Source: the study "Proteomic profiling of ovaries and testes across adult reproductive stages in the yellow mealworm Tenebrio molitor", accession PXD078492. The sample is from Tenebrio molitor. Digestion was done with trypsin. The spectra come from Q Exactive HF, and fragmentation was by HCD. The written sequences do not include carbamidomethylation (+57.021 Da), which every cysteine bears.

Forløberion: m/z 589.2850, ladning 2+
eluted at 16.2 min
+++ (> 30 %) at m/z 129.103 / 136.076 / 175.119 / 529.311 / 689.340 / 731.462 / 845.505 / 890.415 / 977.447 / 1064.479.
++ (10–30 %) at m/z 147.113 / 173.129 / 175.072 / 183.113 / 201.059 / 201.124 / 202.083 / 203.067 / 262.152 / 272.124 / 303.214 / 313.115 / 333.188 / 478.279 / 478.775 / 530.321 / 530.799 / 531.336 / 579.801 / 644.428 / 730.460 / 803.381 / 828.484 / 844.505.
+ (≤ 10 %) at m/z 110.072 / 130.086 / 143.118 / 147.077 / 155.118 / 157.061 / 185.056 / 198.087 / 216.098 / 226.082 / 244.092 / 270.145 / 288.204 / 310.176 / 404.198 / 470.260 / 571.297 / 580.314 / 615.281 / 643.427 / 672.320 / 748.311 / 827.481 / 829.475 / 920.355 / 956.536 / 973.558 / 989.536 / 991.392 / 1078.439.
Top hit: LSSSNCPVASR (very high)
PTMs: only the fixed ones; Precursor error: -0.2 ppm; Explained intensity: 46%; Backbone bonds with an ion: 9 of 10; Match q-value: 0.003
Annotated peaks:
- 529.311: y5
- 175.119: y1
- 977.447: y9
- 689.340: y6
- 1064.479: y10
- 890.415: y8
- 173.129: a2
- 803.381: y7
- 201.124: b2
- 175.072: int(SS)
- 333.188: y3
- 262.152: y2
- 183.113: b2-H2O
- 202.083: int(SN)
- 270.145: b3-H2O
- 147.077: int(SS-CO)
- 157.061: int(SS-H2O)
- 672.320: y6-NH3